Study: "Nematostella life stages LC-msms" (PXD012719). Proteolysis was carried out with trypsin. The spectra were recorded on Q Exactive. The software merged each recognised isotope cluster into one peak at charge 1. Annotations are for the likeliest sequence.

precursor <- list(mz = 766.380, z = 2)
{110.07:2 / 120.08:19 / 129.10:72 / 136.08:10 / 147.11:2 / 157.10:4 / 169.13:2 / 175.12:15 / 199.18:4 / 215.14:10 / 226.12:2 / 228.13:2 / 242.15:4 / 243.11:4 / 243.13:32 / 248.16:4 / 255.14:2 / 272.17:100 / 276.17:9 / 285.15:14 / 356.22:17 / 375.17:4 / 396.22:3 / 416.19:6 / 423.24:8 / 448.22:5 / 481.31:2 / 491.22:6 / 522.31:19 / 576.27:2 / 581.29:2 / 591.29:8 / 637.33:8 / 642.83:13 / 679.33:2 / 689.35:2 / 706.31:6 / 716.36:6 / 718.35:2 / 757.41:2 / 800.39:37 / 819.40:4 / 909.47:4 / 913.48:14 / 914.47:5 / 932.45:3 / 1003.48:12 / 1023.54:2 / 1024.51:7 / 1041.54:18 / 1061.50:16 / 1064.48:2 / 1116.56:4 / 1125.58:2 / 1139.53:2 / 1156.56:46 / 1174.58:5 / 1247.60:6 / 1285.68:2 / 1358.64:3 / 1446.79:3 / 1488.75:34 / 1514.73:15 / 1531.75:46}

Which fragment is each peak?
175.12 [y1 +R], 276.17 [y2 +T], 423.24 [y3 +F], 522.31 [y4 +V], 637.33 [y5 +D], 800.39 [y6 +Y], 913.48 [y7 +I], 1041.54 [y8 +Q], 1156.56 [y9 +D], 642.83 [y10²⁺ +K], 716.36 [y11²⁺ +F], 491.22 [b4], 448.22 [b7²⁺ +QIY], 679.33 [b11²⁺], 1023.54 [y8-H2O], 1024.51 [y8-NH3], 1139.53 [y9-NH3], 1531.75 [prec], 120.08 [imm. F], 136.08 [imm. Y]

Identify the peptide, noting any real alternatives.
(carb)-GFKDQIYDVFTR
Posterior probability: 0.85
Alternatives: something else (confidence 0.15)

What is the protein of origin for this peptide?
RNA helicase (NEMVEDRAFT_v1g236625, A7RTJ5), residues 197 to 208.

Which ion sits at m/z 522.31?
m/z: 522.31 | Ion: y4 | Description: the last 4 residues (VFTR), charge 1+